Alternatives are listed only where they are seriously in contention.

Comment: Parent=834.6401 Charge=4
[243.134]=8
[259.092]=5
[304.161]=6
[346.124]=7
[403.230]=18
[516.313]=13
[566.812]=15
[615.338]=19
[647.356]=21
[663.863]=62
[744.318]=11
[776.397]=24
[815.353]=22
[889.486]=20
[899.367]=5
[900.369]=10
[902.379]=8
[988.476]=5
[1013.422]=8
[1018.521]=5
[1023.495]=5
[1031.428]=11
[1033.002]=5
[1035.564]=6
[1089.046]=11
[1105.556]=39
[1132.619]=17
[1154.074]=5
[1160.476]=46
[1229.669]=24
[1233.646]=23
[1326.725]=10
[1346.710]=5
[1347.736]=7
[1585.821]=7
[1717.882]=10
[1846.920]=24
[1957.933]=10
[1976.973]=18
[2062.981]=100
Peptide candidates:
1. KEEDQNASEELSEEDQQLKSELEMLVER: 99%
Formula: C136H223N37O58S; Calculated monoisotopic mass: 3334.5358 Da; Precursor mass error: -1.4 ppm; Explained intensity: 68%; Bond coverage: 18 of 27; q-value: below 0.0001; Protein match: 26S proteasome regulatory subunit RPN1 (SMACR_04798, A0A8S9A7L0); Protein's organism: Sordaria macrospora; Measured neutral mass: 3334.531 Da; Stretches of unproven order: K1-N6, D15-L18, E27-R28
Fragment assignments: 243.134 = int(EL), 259.092 = int(EE), 304.161 = y2, 346.124 = int(SEE), 403.230 = y3, 516.313 = y4, 647.356 = y5, 744.318 = b6, 776.397 = y6, 815.353 = b7, 889.486 = y7, 902.379 = b8, 988.476 = y16++, 1013.422 = b9-H2O, 1018.521 = y8, 1023.495 = y17-NH3++, 1031.428 = b9, 1105.556 = y9, 1160.476 = b10, 1233.646 = y10, 1585.821 = y13-NH3, 1717.882 = y14, 1846.920 = y15, 1957.933 = y16-H2O, 2062.981 = y17

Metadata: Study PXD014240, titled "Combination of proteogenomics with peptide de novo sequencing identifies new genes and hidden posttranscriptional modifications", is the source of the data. Taxonomy: Sordaria macrospora. The enzyme used for digestion was trypsin.